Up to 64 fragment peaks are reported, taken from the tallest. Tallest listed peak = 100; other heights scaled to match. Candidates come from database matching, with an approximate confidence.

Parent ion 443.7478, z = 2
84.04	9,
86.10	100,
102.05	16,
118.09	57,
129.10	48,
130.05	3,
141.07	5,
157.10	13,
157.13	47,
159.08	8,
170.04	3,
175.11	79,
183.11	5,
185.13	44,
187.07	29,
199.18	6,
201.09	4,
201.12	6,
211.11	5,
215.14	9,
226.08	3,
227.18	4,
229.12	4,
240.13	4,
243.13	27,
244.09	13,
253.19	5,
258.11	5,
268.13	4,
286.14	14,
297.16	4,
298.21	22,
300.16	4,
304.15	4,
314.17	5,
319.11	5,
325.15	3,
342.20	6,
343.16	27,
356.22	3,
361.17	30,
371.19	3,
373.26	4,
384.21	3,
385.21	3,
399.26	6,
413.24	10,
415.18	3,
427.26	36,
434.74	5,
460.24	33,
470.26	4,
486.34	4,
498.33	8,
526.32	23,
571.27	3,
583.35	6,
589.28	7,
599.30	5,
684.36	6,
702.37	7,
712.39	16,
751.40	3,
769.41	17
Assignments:
y1 118.09
y2 175.11
y3 304.15
y4 361.17
y5 460.24
y6 589.28
y7 702.37
b2 185.13
b3 298.21
b4 427.26
b5 526.32
b6 583.35
b7 712.39
b8 769.41
y2-H2O 157.10
y3-H2O 286.14
y4-H2O 343.16
y6-H2O 571.27
y7-H2O 684.36
b8-H2O 751.40
a2 157.13
a4 399.26
a5 498.33
precursor-H2O²⁺ 434.74
GE-CO internal 159.08
GE internal 187.07
LI-CO internal 199.18
EV-CO internal 201.12
EV-H2O internal 211.11
IE-CO internal 215.14
GEG-H2O internal 226.08
LI internal 227.18
EV internal 229.12
IE internal 243.13
GEG internal 244.09
IEV internal 342.20
LIE internal 356.22
EVGE internal 415.18
imm E-H2O 84.04
imm L/I 86.10
imm E 102.05
Best hit: ALIEVGEGV, probability 0.99
Formula: C39H67N9O14; Share of listed intensity explained: 84%; Measured neutral mass: 885.481 Da

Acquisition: The sample was sourced from Homo sapiens. Sample details: run type: fraction series; strain: SK-N-MC expressing HLA-A*02:01; material: cells; health: Ewing sarcoma; treatment: interferon gamma; dose: 100 IU/mL; time: 24 h; extract: HLA class I peptides (bb7.2 immunoprecipitation); fraction: 10. No protease digestion was performed before the peptides were measured. Spectra from Orbitrap Fusion, fragmentation method HCD.